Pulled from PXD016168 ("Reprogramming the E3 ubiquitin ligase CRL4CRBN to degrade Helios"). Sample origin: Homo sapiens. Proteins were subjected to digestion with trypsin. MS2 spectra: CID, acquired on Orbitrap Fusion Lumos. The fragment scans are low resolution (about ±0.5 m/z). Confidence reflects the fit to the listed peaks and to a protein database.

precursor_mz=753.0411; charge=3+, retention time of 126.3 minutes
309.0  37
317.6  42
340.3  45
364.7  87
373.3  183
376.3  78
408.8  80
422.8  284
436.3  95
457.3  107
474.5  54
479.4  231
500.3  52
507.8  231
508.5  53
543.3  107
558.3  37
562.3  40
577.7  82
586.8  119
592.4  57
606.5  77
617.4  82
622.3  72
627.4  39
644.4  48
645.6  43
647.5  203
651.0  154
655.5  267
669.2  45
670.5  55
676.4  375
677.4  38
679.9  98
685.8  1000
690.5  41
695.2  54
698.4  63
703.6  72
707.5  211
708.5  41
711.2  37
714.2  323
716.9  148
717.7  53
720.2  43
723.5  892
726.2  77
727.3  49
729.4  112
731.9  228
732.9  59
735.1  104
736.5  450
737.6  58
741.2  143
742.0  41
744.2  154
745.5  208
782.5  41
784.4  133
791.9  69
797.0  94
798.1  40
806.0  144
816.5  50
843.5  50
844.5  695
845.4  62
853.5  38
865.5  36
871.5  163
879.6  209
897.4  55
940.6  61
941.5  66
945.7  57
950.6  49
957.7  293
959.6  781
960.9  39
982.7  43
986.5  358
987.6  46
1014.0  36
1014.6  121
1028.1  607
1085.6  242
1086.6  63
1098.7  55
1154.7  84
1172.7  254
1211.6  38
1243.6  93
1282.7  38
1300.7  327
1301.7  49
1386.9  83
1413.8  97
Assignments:
  376.3 y1
  1172.7 y8
  586.8 y8(2+)
  1243.6 y9
  622.3 y9(2+)
  1300.7 y10
  651.0 y10(2+)
  1413.8 y11
  707.5 y11(2+)
  844.5 b7
  422.8 b7(2+)
  957.7 b8
  479.4 b8(2+)
  1014.6 b9
  507.8 b9(2+)
  1085.6 b10
  543.3 b10(2+)
  941.5 b17(2+)
  1098.7 y7-NH3
  1154.7 y8-H2O
  1282.7 y10-H2O
  457.3 b4-NH3
  940.6 b8-NH3
  816.5 a7
  845.4 b7 M+1
  1086.6 b10 M+1
  1301.7 y10 M+1
Peptide candidates:
1. [Acetyl]-M[Oxidation]NVALQELGAGSNM[Oxidation]VEYK[TMT6plex] (0.99)
Modifications: acetylation on the N-terminus, oxidation on M1, oxidation on M14 and a TMT 6/10/11-plex tag on K18
Chemical formula: C93[13C]4H158N23[15N]O33S2
Calculated monoisotopic mass: 2256.0969 Da
Precursor mass error: +2.0 ppm
Cleavages seen: 5 of 17
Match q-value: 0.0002
From protein: Endothelin-converting enzyme 2 (ECE2, P0DPD6)
Protein positions: 1-18
Organism: Homo sapiens
Measured neutral mass: 2256.101 Da
Order not shown by the fragments: M1-E7, G11-Y17